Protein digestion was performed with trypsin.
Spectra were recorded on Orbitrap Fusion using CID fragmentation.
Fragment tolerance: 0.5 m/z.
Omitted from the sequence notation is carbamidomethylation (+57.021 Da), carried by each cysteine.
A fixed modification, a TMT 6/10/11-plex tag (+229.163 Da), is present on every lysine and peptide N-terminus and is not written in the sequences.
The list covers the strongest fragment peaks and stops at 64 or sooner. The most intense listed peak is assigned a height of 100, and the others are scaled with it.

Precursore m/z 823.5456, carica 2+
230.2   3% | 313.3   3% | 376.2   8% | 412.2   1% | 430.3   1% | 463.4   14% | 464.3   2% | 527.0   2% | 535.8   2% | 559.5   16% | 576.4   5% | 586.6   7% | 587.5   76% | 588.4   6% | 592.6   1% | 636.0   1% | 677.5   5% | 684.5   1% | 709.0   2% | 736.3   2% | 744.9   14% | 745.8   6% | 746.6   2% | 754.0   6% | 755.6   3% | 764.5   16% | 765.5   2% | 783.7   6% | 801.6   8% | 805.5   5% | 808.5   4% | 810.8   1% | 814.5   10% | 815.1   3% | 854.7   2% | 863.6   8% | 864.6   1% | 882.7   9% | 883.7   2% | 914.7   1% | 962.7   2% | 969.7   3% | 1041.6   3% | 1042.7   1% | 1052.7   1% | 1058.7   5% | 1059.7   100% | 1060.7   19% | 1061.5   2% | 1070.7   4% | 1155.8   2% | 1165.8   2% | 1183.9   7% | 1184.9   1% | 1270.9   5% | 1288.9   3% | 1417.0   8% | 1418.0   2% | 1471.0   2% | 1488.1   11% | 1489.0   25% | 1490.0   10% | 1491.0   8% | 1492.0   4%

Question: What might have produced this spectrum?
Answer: KPVVSTISK
Est. probability: 99%
Close rivals: none

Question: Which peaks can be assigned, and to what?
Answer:
- 376.2: y(1)
- 463.4: y(2)
- 576.4: y(3)
- 677.5: y(4)
- 764.5: y(5)
- 863.6: y(6)
- 1059.7: y(8)
- 587.5: b(1)
- 783.7: b(3)
- 882.7: b(4)
- 969.7: b(5)
- 1070.7: b(6)
- 1183.9: b(7)
- 1270.9: b(8)
- 1041.6: y(8)-H2O
- 1052.7: b(6)-H2O
- 1165.8: b(7)-H2O
- 559.5: a(1)
- 755.6: a(3)
- 854.7: a(4)
- 1155.8: a(7)
- 814.5: precursor-H2O++
- 464.3: y(2) M+1
- 588.4: b(1) M+1
- 883.7: b(4) M+1
- 1060.7: y(8) M+1
- 1184.9: b(7) M+1

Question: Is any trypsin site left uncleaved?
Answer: None present.

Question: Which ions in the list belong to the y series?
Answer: y1, y2, y3, y4, y5, y6 and y8.

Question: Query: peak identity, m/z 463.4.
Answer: m/z 463.4 represents y(2), namely the last 2 residues (SK), charge 1+.

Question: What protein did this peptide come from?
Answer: Cystine/glutamate transporter (SLC7A11, Q9UPY5), residues 4 to 12.